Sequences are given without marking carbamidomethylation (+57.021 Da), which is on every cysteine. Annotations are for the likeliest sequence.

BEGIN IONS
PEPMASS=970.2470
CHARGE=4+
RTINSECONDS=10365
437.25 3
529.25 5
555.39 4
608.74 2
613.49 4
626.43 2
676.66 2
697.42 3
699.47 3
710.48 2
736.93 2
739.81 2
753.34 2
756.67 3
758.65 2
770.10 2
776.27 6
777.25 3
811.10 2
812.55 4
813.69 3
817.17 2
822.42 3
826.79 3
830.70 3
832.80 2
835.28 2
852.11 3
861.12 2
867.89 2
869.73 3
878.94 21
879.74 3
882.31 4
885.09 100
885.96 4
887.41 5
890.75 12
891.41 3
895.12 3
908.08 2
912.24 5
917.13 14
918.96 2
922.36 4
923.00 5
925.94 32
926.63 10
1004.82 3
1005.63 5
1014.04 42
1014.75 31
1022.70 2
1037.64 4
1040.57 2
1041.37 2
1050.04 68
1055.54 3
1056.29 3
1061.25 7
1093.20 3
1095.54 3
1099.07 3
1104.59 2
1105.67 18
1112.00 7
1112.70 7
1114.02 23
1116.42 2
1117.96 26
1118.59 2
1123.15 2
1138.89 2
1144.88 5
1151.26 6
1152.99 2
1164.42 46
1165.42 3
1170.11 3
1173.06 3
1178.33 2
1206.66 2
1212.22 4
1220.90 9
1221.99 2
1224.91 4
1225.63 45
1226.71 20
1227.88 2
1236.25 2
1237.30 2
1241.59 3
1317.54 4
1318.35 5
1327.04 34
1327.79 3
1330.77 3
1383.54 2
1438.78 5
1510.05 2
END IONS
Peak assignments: 878.94 (y15²⁺), 1014.75 (y18²⁺), 1050.04 (y19²⁺), 1114.02 (y20²⁺), 1164.42 (y21²⁺), 1220.90 (y22²⁺), 1327.04 (y24²⁺), 885.09 (y24³⁺), 697.42 (b7), 812.55 (b8), 1112.70 (b11), 1225.63 (b12), 890.75 (b17²⁺), 925.94 (b18²⁺), 1095.54 (b11-NH3), 917.13 (b18-H2O²⁺ or y25-H2O³⁺), 1117.96 (b22²⁺ or y31³⁺), 813.69 (b8 M+1), 1226.71 (b12 M+1)
Best hit: VAEQVGIDKGDIPDLTQAPSSLMETLEQHLN[Deamidated]TLEGK (75%); else VAEQVGIDKGDIPDLTQAPSSLMETLEQ[Deamidated]HLNTLEGK (15%)
Same sequence; the site is what is uncertain.
From protein: Clathrin coat assembly protein AP180 (SNAP91, A0AAA9SEM0); Protein positions: 253-288; Organism: Bos taurus; Observed mass: 3876.959 Da

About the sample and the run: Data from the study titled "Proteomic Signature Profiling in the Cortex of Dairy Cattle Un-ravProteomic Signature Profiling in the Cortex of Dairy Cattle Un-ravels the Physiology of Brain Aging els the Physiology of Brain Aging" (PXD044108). Taxon: Bos taurus. Digestion protease: trypsin. MS instrument: LTQ Orbitrap | fragmentation: CID. MS2 resolution: low (0.5 m/z tolerance).